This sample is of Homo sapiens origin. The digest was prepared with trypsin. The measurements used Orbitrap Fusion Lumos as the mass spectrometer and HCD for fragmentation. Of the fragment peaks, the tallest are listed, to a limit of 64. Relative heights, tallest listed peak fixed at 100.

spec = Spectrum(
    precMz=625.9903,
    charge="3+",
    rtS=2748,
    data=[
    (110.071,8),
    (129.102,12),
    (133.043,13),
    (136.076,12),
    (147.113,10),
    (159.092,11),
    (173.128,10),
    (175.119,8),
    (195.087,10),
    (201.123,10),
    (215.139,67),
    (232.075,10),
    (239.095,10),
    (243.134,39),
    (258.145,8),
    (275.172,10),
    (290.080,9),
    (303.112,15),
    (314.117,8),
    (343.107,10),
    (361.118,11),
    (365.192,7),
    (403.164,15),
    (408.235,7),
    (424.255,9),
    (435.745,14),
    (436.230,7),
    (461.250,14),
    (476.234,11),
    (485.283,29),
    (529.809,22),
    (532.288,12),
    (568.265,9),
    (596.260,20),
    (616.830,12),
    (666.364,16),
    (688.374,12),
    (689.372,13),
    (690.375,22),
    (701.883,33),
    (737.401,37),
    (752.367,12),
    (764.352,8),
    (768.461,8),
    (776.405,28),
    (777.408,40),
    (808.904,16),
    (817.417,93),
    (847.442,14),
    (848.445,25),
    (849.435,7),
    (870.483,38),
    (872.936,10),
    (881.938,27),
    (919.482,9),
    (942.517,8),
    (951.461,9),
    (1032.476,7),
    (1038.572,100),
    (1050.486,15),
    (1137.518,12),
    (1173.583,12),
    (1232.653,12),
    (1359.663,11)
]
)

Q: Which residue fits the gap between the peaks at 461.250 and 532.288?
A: Gap of 71.038 observed, consistent with residue mass 71.037 for alanine (A).

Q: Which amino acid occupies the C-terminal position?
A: That is lysine (K).

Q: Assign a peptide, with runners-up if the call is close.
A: LEC[+57.0215]AAVGHPAPQIAWQK (prob. 99%)

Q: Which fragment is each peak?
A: 110.071: immonium H, 129.102: y1-H2O, 133.043: immonium C(cam), 147.113: y1, 159.092: immonium W, 195.087: GH internal, 215.139: a2, 232.075: C[+57.0215]A internal, 243.134: b2, 258.145: y2-NH3, 275.172: y2, 290.080: EC[+57.0215] internal, 303.112: C[+57.0215]AA internal, 343.107: EC[+57.0215]A-H2O internal, 361.118: EC[+57.0215]A internal, 365.192: AVGH internal, 403.164: b3, 435.745: y7^2, 461.250: y3, 532.288: y4, 616.830: y11^2, 666.364: y12^2, 701.883: y13^2, 737.401: y14^2, 808.904: y15-NH3^2, 817.417: y15^2, 870.483: y7, 872.936: y16-H2O^2, 881.938: y16^2, 1038.572: y9, 1232.653: y11